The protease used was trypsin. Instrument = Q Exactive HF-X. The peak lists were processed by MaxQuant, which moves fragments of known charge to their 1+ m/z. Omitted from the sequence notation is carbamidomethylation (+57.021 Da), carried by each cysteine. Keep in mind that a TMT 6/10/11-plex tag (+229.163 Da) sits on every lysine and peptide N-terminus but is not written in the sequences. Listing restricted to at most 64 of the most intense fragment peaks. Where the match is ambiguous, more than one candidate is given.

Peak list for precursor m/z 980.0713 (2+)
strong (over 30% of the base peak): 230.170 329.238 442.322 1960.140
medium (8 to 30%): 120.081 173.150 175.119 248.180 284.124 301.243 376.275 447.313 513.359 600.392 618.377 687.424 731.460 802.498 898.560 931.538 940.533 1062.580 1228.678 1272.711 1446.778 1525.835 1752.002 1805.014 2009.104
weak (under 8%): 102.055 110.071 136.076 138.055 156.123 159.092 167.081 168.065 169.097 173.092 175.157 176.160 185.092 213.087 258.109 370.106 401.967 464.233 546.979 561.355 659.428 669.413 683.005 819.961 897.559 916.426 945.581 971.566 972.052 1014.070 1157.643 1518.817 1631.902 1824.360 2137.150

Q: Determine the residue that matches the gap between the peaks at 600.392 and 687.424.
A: The gap comes to 87.032. The residue that fits is serine (S), residue mass 87.032.

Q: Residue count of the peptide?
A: 15 residues long.

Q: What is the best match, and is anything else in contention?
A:
1) VLASSPIMEAIGNAK (confidence 99%)

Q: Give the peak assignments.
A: 376.275: y1 +K, 447.313: y2 +A, 561.355: y3 +N, 618.377: y4 +G, 731.460: y5 +I, 802.498: y6 +A, 931.538: y7 +E, 1062.580: y8 +M, 1272.711: y10 +PI, 1446.778: y12 +SS, 329.238: b1 +V, 442.322: b2 +L, 513.359: b3 +A, 600.392: b4 +S, 687.424: b5 +S, 897.559: b7 +PI, 1157.643: b9 +ME, 1228.678: b10 +A, 669.413: b5-H2O, 301.243: a1, 659.428: a5, 167.081: internal SP-H2O, 185.092: internal SP, 102.055: imm E, 230.170: intact tag